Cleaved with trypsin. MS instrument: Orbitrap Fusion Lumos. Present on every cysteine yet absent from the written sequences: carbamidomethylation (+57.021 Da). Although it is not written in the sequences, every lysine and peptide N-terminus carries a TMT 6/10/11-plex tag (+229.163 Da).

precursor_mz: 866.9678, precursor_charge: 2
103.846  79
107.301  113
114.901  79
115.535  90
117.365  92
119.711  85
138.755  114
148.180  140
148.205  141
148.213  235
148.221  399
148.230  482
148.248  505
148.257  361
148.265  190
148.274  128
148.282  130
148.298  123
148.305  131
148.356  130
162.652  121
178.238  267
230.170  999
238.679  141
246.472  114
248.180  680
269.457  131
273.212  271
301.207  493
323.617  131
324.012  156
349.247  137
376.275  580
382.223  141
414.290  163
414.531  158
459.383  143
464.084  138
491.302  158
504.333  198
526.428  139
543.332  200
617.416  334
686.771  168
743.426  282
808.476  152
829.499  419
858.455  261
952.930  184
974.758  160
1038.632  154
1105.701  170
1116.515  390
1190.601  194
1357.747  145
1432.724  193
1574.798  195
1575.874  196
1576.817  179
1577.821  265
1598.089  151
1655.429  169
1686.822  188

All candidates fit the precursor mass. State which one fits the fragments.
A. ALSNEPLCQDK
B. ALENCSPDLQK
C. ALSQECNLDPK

Answer: B, ALENCSPDLQK. Counting the matched b and y ions gives 5 for A, 10 for B and 4 for C.

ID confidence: 99%
Interpreted peaks: 376.275 (y1); 504.333 (y2); 617.416 (y3); 829.499 (y5); 1190.601 (y8); 1432.724 (y10); 301.207 (b1); 414.290 (b2); 543.332 (b3); 1116.515 (b8); 273.212 (a1); 858.455 (precursor-NH3^2); 230.170 (tag ion)